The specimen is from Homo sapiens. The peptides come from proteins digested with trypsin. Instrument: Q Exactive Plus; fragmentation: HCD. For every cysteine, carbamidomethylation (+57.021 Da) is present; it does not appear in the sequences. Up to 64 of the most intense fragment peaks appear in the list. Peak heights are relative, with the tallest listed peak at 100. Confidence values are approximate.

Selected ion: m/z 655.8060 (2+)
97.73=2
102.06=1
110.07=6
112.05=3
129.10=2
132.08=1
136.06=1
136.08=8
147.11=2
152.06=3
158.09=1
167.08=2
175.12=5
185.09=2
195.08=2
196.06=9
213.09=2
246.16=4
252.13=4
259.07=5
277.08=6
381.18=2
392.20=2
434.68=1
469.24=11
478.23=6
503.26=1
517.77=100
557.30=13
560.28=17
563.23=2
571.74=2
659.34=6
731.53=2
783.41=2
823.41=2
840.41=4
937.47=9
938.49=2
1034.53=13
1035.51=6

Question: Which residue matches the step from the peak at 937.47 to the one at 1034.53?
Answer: gap=97.06; residue=proline (P); residue mass=97.05

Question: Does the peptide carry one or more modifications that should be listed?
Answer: Yes, specifically oxidation on M2.

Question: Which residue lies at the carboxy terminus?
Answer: That is arginine (R).

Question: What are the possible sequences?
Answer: EM(ox)PPGPEPPTSR 0.99

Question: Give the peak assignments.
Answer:
a1	102.06
y1-NH3	158.09
y1	175.12
b2-CH4SO	213.09
internal PPG	252.13
b2-H2O	259.07
b2	277.08
internal PGPE	381.18
y7²⁺	392.20
y9²⁺	469.24
internal PPGPE	478.23
y10²⁺	517.77
y5	557.30
y7	783.41
y8	840.41
y9	937.47
y10	1034.53

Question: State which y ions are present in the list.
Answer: y1, y5, y7, y8, y9 and y10.

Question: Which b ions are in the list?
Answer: b2.